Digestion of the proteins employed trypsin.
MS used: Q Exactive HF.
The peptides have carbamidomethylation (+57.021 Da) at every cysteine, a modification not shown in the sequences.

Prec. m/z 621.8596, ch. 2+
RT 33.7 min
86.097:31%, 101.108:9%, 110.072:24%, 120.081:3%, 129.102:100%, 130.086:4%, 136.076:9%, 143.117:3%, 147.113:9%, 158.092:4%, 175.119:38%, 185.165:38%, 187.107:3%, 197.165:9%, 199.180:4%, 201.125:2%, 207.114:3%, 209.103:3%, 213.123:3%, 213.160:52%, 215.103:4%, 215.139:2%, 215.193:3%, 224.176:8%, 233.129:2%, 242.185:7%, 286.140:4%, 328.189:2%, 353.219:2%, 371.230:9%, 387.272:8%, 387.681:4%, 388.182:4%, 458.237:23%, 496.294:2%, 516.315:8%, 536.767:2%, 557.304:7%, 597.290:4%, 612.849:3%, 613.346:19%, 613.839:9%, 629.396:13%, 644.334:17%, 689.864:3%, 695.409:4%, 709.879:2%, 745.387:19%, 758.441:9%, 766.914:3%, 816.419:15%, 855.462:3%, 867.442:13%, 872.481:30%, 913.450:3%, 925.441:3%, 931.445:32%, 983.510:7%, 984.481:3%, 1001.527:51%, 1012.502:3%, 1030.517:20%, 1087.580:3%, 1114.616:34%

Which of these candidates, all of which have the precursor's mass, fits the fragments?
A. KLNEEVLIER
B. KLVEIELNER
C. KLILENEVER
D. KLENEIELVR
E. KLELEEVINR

Option: D; peptide: KLENEIELVR. b and y ions that find a matching peak: 6 for A, 4 for B, 5 for C, 10 for D and 7 for E.

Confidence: 0.90
Ions assigned:
  86.097 immonium L/I
  101.108 a(1)
  158.092 y(1)-NH3
  175.119 y(1)
  224.176 b(2)-H2O
  242.185 b(2)
  353.219 b(3)-H2O
  371.230 b(3)
  387.272 y(3)
  516.315 y(4)
  597.290 b(5)-NH3
  612.849 precursor-H2O++
  613.346 precursor-NH3++
  629.396 y(5)
  758.441 y(6)
  855.462 y(7)-NH3
  872.481 y(7)
  983.510 y(8)-H2O
  1001.527 y(8)
  1114.616 y(9)